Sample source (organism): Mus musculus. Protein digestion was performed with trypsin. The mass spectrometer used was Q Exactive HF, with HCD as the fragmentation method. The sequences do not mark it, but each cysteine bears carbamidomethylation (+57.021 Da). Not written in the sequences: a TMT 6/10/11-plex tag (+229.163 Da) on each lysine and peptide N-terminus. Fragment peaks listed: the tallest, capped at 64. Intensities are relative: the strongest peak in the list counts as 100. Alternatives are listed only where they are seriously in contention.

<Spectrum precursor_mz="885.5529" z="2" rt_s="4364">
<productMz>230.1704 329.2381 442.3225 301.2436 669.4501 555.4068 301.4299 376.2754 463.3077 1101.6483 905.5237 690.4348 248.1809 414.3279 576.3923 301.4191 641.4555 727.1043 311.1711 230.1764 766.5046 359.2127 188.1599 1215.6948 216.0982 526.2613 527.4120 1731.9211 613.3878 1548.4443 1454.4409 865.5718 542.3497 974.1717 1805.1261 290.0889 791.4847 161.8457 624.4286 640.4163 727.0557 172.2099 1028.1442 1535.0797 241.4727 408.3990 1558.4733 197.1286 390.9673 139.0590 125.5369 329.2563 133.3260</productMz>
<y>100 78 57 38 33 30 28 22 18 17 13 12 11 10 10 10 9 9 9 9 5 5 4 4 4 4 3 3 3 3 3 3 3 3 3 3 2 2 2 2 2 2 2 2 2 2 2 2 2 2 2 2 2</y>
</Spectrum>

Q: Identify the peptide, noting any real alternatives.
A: VILNPVNTNLSK
ID confidence: confident

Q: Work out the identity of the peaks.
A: y1 +K at 376.2754, y2 +S at 463.3077, y3 +L at 576.3923, y4 +N at 690.4348, y5 +T at 791.4847, y6 +N at 905.5237, y8 +PV at 1101.6483, y9 +N at 1215.6948, b1 +V at 329.2381, b2 +I at 442.3225, b3 +L at 555.4068, b4 +N at 669.4501, b5 +P at 766.5046, b6 +V at 865.5718, a1 at 301.2436, a2 at 414.3279, a3 at 527.4120, a4 at 641.4555, int(PV) at 197.1286, int(NT) at 216.0982, int(NPV) at 311.1711, int(PVNTN) at 526.2613, cleaved tag at 230.1704

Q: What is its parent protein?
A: Kinesin family member 13B (Kif13b, A0A286YCV9), residues 35 to 46.

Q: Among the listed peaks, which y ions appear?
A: y1, y2, y3, y4, y5, y6, y8 and y9.

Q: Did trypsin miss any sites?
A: It has none.

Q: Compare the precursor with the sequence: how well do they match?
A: The m/z calculates to 885.5481, so the error is +5.4 ppm.